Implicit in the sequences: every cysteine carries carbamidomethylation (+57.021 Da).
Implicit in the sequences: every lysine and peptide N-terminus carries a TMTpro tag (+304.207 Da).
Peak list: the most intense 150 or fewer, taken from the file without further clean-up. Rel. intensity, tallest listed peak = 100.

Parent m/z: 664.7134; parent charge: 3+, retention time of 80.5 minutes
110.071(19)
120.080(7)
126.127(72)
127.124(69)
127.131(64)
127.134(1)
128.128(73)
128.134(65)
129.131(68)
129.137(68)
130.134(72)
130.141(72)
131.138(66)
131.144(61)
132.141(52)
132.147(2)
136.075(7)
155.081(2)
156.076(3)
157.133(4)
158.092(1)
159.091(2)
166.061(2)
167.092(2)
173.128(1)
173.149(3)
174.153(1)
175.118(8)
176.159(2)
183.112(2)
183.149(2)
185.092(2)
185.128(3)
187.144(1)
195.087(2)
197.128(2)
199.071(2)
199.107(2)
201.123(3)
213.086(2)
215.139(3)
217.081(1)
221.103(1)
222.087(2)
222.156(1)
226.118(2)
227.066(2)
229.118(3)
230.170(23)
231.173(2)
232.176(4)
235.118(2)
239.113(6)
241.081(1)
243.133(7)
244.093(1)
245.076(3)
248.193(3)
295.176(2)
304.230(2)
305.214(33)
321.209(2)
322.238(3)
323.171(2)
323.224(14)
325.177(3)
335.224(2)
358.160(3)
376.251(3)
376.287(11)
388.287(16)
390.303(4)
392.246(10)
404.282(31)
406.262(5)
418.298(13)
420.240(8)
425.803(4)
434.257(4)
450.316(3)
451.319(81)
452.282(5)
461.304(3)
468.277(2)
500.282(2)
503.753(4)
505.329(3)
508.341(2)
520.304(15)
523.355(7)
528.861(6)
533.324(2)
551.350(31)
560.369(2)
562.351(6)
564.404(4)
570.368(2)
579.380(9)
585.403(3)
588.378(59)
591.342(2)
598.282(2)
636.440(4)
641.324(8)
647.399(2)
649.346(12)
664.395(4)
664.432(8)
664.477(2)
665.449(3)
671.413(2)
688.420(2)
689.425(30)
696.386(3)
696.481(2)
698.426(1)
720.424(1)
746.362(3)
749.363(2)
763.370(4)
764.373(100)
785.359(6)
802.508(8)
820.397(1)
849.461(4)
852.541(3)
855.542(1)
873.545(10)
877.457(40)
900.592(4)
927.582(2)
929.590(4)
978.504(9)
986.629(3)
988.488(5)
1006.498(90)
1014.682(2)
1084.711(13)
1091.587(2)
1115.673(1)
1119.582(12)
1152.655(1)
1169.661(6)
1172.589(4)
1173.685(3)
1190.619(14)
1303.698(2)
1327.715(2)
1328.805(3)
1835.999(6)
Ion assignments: b4 764.373, b6 1006.498, y1 451.319, reporter 128.128, reporter 130.141, reporter 126.127, reporter 130.134, reporter 127.124, reporter 129.137, reporter 129.131, reporter 131.138, reporter 128.134, reporter 127.131, reporter 131.144, y2 588.378, reporter 132.141, b5 877.457, tag ion 305.214, y3 689.425, imm H 110.071, b2 520.304, b8 1190.619, b7 1119.582, b3 649.346, b1 392.246, y5 873.545, a6 978.504, y4 802.508, LE internal 243.133, TH internal 239.113, b6-H2O 988.488, a5 849.461, IA-CO internal 157.133, LT internal 215.139, ED internal 245.076, DL-CO internal 201.123, IA internal 185.128, DL internal 229.118, EDL internal 358.160, b4-H2O 746.362, y6 986.629, LT-H2O internal 197.128, y2-H2O 570.368, b9 1303.698, ED-H2O internal 227.066, a7 1091.587, reporter 132.147, y3-H2O 671.413, reporter 127.134, TH-H2O internal 221.103, ED-CO internal 217.081, y7 1115.673, y5-H2O 855.542, LT-CO internal 187.144
Possible identities:
  SQEDLEIALTHK, firm
Mods: only the fixed ones
Formula: C75[13C]14H148N18[15N]4O28
Calculated mass: 1991.1185 Da
Precursor mass error: -0.0 ppm
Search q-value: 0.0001
Protein: Transport and Golgi organization protein 1 homolog (Mia3, Q8BI84)
Residues: 1414-1425
Organism: Mus musculus
Observed mass: 1991.118 Da
Order taken from the database: none

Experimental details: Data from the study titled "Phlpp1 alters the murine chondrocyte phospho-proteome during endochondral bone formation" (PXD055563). The sample was sourced from Mus musculus. Sample conditions: material: chondrocytes; extract: total protein (unenriched); fraction: 11. Digest: trypsin. The instrument was Orbitrap Fusion Lumos.